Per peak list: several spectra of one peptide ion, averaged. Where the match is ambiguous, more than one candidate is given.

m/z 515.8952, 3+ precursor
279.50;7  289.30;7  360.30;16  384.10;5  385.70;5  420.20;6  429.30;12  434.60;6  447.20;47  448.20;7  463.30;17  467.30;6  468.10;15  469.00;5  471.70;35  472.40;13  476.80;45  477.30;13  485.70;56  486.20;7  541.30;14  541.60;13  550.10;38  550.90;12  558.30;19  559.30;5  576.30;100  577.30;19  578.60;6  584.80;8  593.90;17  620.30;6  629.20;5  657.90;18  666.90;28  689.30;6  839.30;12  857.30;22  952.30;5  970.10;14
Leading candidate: NVC(cam)HGSDSIESANR 0.99
Elemental formula: C59H96N22O25S
Calculated mass: 1544.6638 Da
Intensity explained: 73%
Bonds covered: 7 of 13
Source protein: Nucleoside diphosphate kinase (ndk1, P49740)
Peak annotations: y5 = 576.30; b9^2 = 485.70; y4 = 447.20; b9-18^2 = 476.80; b10^2 = 550.10; y12^2 = 666.90; b8 = 857.30; y5-18 = 558.30; y5 M+1 = 577.30; y12-18^2 = 657.90; b11^2 = 593.90; y3 = 360.30; b10-18^2 = 541.30; b8-18 = 839.30; b8^2 = 429.30; b11-18^2 = 584.80; y4 M+1 = 448.20; b12-18^2 = 620.30; b8-18^2 = 420.20; y6 = 689.30; b9-18 = 952.30; b12^2 = 629.20; b7^2 = 385.70

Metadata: The sample material stems from Schizosaccharomyces pombe. Fragmented by CID. Fragment m/z values are accurate only to about 0.5.